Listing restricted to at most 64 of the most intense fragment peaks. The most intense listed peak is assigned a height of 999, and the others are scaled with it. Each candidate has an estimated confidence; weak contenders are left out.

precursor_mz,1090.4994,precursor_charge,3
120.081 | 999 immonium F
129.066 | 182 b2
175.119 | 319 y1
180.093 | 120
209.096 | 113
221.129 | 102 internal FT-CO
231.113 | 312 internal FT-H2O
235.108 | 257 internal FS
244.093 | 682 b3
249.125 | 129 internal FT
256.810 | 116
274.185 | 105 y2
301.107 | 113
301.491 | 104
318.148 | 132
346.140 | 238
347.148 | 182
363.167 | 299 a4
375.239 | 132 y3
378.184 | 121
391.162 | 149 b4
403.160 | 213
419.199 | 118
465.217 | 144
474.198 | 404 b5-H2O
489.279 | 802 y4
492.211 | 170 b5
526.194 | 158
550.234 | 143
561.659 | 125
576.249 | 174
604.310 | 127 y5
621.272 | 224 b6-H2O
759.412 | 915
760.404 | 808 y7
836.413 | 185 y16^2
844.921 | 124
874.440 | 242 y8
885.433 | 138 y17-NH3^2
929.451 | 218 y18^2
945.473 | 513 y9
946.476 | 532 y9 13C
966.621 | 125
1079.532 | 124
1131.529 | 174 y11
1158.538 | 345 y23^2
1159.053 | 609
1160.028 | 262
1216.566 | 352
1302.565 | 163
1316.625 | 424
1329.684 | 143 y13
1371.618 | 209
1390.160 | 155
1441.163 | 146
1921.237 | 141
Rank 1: AGDFTFSIDGTNADADRADVVADANGVN(+0.98)NTVR
Posterior probability: 65%
Next best: AGDFTFSIDGTNADADRADVVADAN(+0.98)GVNNTVR, probability 30%
These differ only in where the modification sits.
Measured neutral mass: 3268.476 Da

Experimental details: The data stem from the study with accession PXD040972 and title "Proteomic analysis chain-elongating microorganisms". Experimental condition: organism: Clostridium kluyveri-dominated enrichment culture; material: cell pellet; medium: mineral medium. Digestion was done with trypsin. Which instrument and fragmentation? Q Exactive and HCD.